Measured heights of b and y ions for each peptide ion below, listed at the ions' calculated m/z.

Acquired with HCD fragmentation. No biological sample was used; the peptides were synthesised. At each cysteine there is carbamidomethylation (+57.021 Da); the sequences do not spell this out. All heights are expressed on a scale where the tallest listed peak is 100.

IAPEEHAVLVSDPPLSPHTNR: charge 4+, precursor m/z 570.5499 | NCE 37
"175.119","6" y1
"185.128","19" b2
"264.138","6" y4(2+)
"282.181","1" b3
"289.162","1" y2
"312.664","8" y5(2+)
"340.186","3" y9(3+)
"390.210","4" y3
"412.722","2" y7(2+)
"461.249","29" y8(2+)
"478.256","1" y13(3+)
"509.775","100" y9(2+)
"527.268","5" y4
"540.266","1" b5
"567.289","1" y10(2+)
"624.321","31" y5
"677.325","2" b6
"711.353","30" y6
"824.437","13" y7
"847.431","6" b8
"921.490","37" y8
"1018.543","17" y9
"1220.602","2" y11

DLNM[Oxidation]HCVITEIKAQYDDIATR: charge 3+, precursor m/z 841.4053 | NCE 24
"175.119","12" y1
"229.118","12" b2
"276.167","7" y2
"343.161","8" b3
"460.288","24" y4
"490.197","6" b4
"550.747","8" b9(2+)
"575.315","10" y5
"590.801","34" y10(2+)
"615.268","15" b10(2+)
"647.344","52" y11(2+)
"671.810","6" b11(2+)
"690.342","15" y6
"711.865","8" y12(2+)
"735.858","6" b12(2+)
"762.389","28" y13(2+)
"771.376","46" b13(2+)
"818.931","21" y14(2+)
"835.405","100" b14(2+)
"853.405","42" y7
"868.465","12" y15(2+)
"886.355","12" b7
"916.937","8" b15(2+)
"948.480","33" y16(2+)
"974.451","17" b16(2+)
"981.464","32" y8
"999.439","36" b8
"1017.010","23" y17(2+)
"1031.964","25" b17(2+)
"1052.501","83" y9
"1090.527","5" y18(2+)
"1100.486","7" b9
"1124.025","8" b19(2+)
"1147.549","16" y19(2+)
"1174.548","5" b20(2+)
"1180.596","24" y10
"1229.529","23" b10
"1342.613","28" b11

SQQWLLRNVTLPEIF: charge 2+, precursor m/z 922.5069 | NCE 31
"166.086","4" y1
"216.098","7" b2
"279.170","23" y2
"344.156","5" b3
"408.213","2" y3
"505.266","75" y4
"513.778","3" b8(2+)
"530.236","4" b4
"563.312","3" b9(2+)
"613.836","8" b10(2+)
"618.350","6" y5
"643.320","3" b5
"670.378","4" b11(2+)
"718.904","2" b12(2+)
"719.397","2" y6
"756.404","1" b6
"783.425","2" b13(2+)
"912.505","5" b7
"1026.548","3" b8
"1088.610","5" y9
"1125.616","13" b9
"1201.694","4" y10
"1226.664","19" b10
"1314.778","3" y11
"1339.748","100" b11
"1500.857","1" y12
"1565.844","7" b13

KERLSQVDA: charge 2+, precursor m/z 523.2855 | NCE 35
"205.082","63" y2
"258.145","4" b2
"304.150","7" y3
"307.685","15" b5(2+)
"371.714","54" b6(2+)
"414.246","13" b3
"421.248","43" b7(2+)
"478.762","100" b8(2+)
"527.330","6" b4
"614.362","19" b5
"742.421","83" b6
"788.426","12" y7
"841.489","33" b7
"917.469","32" y8
"956.516","13" b8

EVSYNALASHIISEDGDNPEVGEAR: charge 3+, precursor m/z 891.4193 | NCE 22
"175.119","5" y1
"229.118","33" b2
"246.156","18" y2
"316.150","10" b3
"375.199","6" y3
"379.196","60" y7(2+)
"432.220","60" y4
"436.217","12" y8(2+)
"479.214","3" b4
"493.731","1" y9(2+)
"522.241","3" y10(2+)
"531.289","23" y5
"536.757","7" b10(2+)
"593.299","14" b11(2+)
"644.276","5" y12(2+)
"649.841","10" b12(2+)
"660.331","10" y6
"664.294","7" b6
"687.792","20" y13(2+)
"693.357","4" b13(2+)
"744.334","5" y14(2+)
"757.384","100" y7
"757.878","2" b14(2+)
"777.378","4" b7
"800.876","2" y15(2+)
"815.391","9" b15(2+)
"843.902","3" b16(2+)
"848.415","3" b8
"869.406","5" y16(2+)
"871.427","25" y8
"901.416","9" b17(2+)
"912.922","13" y17(2+)
"935.447","2" b9
"948.440","19" y18(2+)
"958.437","15" b18(2+)
"986.454","9" y9
"1004.982","22" y19(2+)
"1040.501","16" y20(2+)
"1043.475","19" y10
"1072.506","6" b10
"1097.522","24" y21(2+)
"1121.019","6" b21(2+)
"1158.502","18" y11
"1179.054","11" y22(2+)
"1185.590","8" b11
"1214.051","10" b23(2+)
"1222.570","55" y23(2+)
"1287.545","6" y12
"1298.674","18" b12
"1374.577","26" y13
"1385.706","3" b13
"1487.661","4" y14
"1514.749","3" b14
"1629.776","2" b15
"1915.867","3" b18

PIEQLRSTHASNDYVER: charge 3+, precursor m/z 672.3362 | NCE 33
"175.119","44" y1
"211.144","32" b2
"304.162","3" y2
"340.187","9" b3
"403.230","5" y3
"463.259","4" b8(2+)
"468.245","4" b4
"531.788","30" b9(2+)
"545.749","12" y9(2+)
"566.293","38" y4
"567.307","29" b10(2+)
"596.273","5" y10(2+)
"610.823","6" b11(2+)
"667.844","4" b12(2+)
"681.320","11" y5
"717.840","7" y12(2+)
"725.358","15" b13(2+)
"774.382","8" y13(2+)
"795.363","21" y6
"806.889","6" b14(2+)
"838.411","26" y14(2+)
"882.395","44" y7
"902.932","100" y15(2+)
"925.510","12" b8
"953.432","35" y8
"959.474","48" y16(2+)
"1090.491","6" y9

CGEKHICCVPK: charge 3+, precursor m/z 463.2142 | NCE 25
"147.113","24" y1
"218.059","7" b2
"244.166","56" y2
"306.632","18" b5(2+)
"347.102","13" b3
"363.174","8" b6(2+)
"388.693","26" y6(2+)
"443.189","12" b7(2+)
"457.223","100" y7(2+)
"475.197","6" b4
"503.265","11" y4
"521.270","32" y8(2+)
"523.204","44" b8(2+)
"572.738","81" b9(2+)
"585.792","15" y9(2+)
"612.256","17" b5
"614.302","50" y10(2+)
"621.265","4" b10(2+)
"663.295","50" y5
"725.340","7" b6
"776.379","25" y6

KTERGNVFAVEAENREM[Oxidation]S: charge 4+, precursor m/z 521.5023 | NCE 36
"106.050","43" y1
"253.085","3" y2
"343.683","2" b6(2+)
"393.217","12" b7(2+)
"466.751","25" b8(2+)
"502.270","100" b9(2+)
"538.229","3" y4
"551.804","44" b10(2+)
"610.975","2" b16(3+)
"616.325","20" b11(2+)
"651.844","5" b12(2+)
"652.272","26" y5
"686.358","3" b6
"699.322","3" y12(2+)
"716.365","4" b13(2+)
"781.315","13" y6
"785.426","8" b7
"852.352","13" y7
"932.495","4" b8
"981.394","2" y8
"1003.532","11" b9

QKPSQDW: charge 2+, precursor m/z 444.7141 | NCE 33
"205.097","100" y1
"257.161","2" b2
"285.156","4" b5(2+)
"320.124","52" y2
"342.669","1" b6(2+)
"441.246","14" b4
"448.183","7" y3
"632.267","16" y5
"684.331","6" b6
"760.362","7" y6

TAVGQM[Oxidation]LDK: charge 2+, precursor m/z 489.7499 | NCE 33
"147.113","18" y1
"173.092","89" b2
"262.140","8" y2
"272.160","6" b3
"375.224","6" y3
"403.707","20" y7(2+)
"457.241","41" b5
"522.259","12" y4
"650.318","10" y5
"707.339","100" y6
"806.408","83" y7
"877.445","8" y8

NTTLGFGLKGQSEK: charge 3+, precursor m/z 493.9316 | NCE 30
"147.113","20" y1
"216.098","19" b2
"276.155","3" y2
"338.685","5" y6(2+)
"363.187","5" y3
"395.227","3" y7(2+)
"423.738","18" y8(2+)
"491.246","3" y4
"497.272","19" y9(2+)
"525.783","100" y10(2+)
"548.267","26" y5
"582.325","76" y11(2+)
"602.820","1" b12(2+)
"632.848","69" y12(2+)
"667.341","2" b13(2+)
"676.362","17" y6
"683.372","16" y13(2+)
"789.446","4" y7
"846.468","18" y8
"993.536","5" y9
"1050.558","18" y10
"1163.642","1" y11

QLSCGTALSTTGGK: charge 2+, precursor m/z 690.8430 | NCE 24
"147.113","4" y1
"204.134","5" y2
"242.150","49" b2
"261.156","14" y3
"329.182","17" b3
"362.203","12" y4
"463.251","17" y5
"489.213","4" b4
"526.756","18" y11(2+)
"546.234","2" b5
"550.283","60" y6
"570.272","26" y12(2+)
"626.814","5" y13(2+)
"647.282","2" b6
"663.367","43" y7
"718.319","3" b7
"734.404","46" y8
"831.403","3" b8
"835.452","22" y9
"892.473","59" y10
"918.435","1" b9
"1019.483","1" b10
"1052.504","31" y11
"1139.536","100" y12
"1252.620","2" y13

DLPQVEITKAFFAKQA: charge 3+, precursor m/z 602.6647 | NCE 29
"218.114","10" y2
"229.118","22" b2
"282.661","1" y5(2+)
"346.208","6" y3
"356.195","1" y6(2+)
"391.713","1" y7(2+)
"417.246","5" y4
"454.230","8" b4
"455.761","2" y8(2+)
"506.285","3" y9(2+)
"553.298","1" b5
"562.827","3" y10(2+)
"564.314","11" y5
"627.348","9" y11(2+)
"676.882","24" y12(2+)
"711.382","7" y6
"740.912","12" y13(2+)
"782.420","7" y7
"789.438","100" y14(2+)
"910.515","1" y8
"1011.562","3" y9
"1124.646","2" y10
"1253.689","2" y11
"1352.757","2" y12

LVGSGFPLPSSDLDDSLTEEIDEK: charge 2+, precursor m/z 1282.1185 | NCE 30
"147.113","4" y1
"213.160","4" b2
"276.155","23" y2
"391.182","28" y3
"504.266","22" y4
"561.303","36" b6
"633.309","16" y5
"658.356","18" b7
"762.352","17" y6
"771.440","34" b8
"863.399","23" y7
"896.902","100" y16(2+)
"976.483","4" y8
"1001.971","59" y18(2+)
"1063.515","28" y9
"1075.505","17" y19(2+)
"1104.016","5" y20(2+)
"1178.542","22" y10
"1293.569","19" y11
"1406.653","19" y12
"1521.680","5" y13
"1608.712","6" y14
"1792.797","59" y16